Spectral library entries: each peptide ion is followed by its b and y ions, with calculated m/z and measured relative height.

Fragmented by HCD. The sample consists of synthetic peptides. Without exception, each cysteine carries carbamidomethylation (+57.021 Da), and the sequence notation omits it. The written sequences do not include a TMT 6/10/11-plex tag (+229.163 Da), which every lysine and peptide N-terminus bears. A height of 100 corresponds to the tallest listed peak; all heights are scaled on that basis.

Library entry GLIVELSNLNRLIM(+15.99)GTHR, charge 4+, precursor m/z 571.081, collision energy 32
<peaks>
175.119 <6> = y1
309.145 <2> = y5^2
400.276 <24> = b2
447.579 <2> = y11^3
470.247 <7> = y4
476.589 <3> = y12^3
500.279 <2> = y8^2
513.360 <82> = b3
514.284 <4> = y13^3
557.301 <25> = y9^2
612.428 <52> = b4
613.843 <22> = y10^2
617.282 <10> = y5
670.864 <42> = y11^2
714.380 <100> = y12^2
741.471 <76> = b5
770.922 <43> = y13^2
776.475 <3> = b12^2
835.444 <32> = y14^2
854.555 <7> = b6
884.978 <4> = y15^2
</peaks>

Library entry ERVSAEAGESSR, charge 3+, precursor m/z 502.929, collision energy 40
<peaks>
175.119 <100> = y1
258.161 <29> = b2^2
262.151 <8> = y2
349.183 <48> = y3
359.213 <9> = b1
451.251 <45> = b6^2
478.226 <11> = y4
486.769 <17> = b7^2
515.280 <38> = b8^2
535.247 <51> = y5
574.786 <14> = y11^2
579.801 <53> = b9^2
606.284 <66> = y6
623.317 <17> = b10^2
666.833 <18> = b11^2
735.327 <30> = y7
806.364 <18> = y8
893.396 <31> = y9
992.464 <15> = y10
1158.595 <6> = b9
</peaks>

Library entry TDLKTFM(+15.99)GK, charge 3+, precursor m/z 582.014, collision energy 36
<peaks>
331.218 <14> = b1
376.276 <14> = y1
433.297 <38> = y2
446.245 <100> = b2
458.797 <33> = b4^2
509.321 <29> = b5^2
559.329 <19> = b3
580.333 <10> = y3
582.855 <29> = b6^2
593.357 <5> = y6^2
649.899 <24> = y7^2
656.373 <5> = b7^2
684.883 <5> = b8^2
707.412 <5> = y8^2
727.401 <10> = y4
828.449 <10> = y5
1368.760 <19> = b8
</peaks>

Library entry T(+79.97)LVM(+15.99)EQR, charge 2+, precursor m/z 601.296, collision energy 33
<peaks>
175.119 <33> = y1
303.178 <100> = y2
411.184 <35> = b1
432.220 <8> = y3
524.268 <7> = b2
579.255 <12> = y4
623.337 <28> = b3
678.324 <8> = y5
770.372 <5> = b4
791.408 <16> = y6
899.415 <11> = b5
1027.473 <2> = b6
</peaks>

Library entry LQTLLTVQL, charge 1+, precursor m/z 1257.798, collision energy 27
<peaks>
260.160 <2> = y2
343.254 <9> = b1
471.313 <16> = b2
572.361 <22> = b3
685.445 <59> = b4
798.529 <100> = b5
899.576 <86> = b6
915.551 <2> = y8
998.645 <99> = b7
1126.703 <69> = b8
</peaks>